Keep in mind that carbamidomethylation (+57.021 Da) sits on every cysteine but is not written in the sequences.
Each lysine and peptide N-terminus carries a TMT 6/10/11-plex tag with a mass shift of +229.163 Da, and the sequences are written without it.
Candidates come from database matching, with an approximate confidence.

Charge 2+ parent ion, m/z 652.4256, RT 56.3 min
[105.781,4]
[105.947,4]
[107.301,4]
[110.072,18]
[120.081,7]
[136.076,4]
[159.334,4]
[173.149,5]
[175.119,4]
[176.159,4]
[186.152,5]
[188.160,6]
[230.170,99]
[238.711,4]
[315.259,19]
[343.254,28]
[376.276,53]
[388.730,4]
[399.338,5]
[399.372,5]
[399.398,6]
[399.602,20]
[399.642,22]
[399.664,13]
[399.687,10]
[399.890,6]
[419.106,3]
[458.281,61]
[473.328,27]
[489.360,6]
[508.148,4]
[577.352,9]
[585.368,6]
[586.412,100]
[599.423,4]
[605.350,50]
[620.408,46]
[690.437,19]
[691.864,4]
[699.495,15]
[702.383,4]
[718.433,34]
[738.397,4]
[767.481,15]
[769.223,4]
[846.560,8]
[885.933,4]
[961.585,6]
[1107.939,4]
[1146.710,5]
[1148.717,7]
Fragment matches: 376.276 y1 +K, 489.360 y2 +L, 586.412 y3 +P, 699.495 y4 +L, 846.560 y5 +F, 961.585 y6 +D, 343.254 b1 +L, 458.281 b2 +D, 605.350 b3 +F, 718.433 b4 +L, 315.259 a1, 577.352 a3, 690.437 a4, 120.081 immonium F, 230.170 intact tag
Potential peptides:
- LDFLPLK - 0.99
Mods: only the fixed ones | Formula: C58[13C]8H108N10[15N]2O14 | Calculated monoisotopic mass: 1302.8317 Da | Error: +3.8 ppm | Explained intensity: 63% | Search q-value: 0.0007 | Protein's organism: Rattus norvegicus

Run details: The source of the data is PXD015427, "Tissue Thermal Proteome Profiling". The specimen is from Rattus norvegicus. Proteolysis was carried out with trypsin. The spectra come from Q Exactive, and fragmentation was by HCD.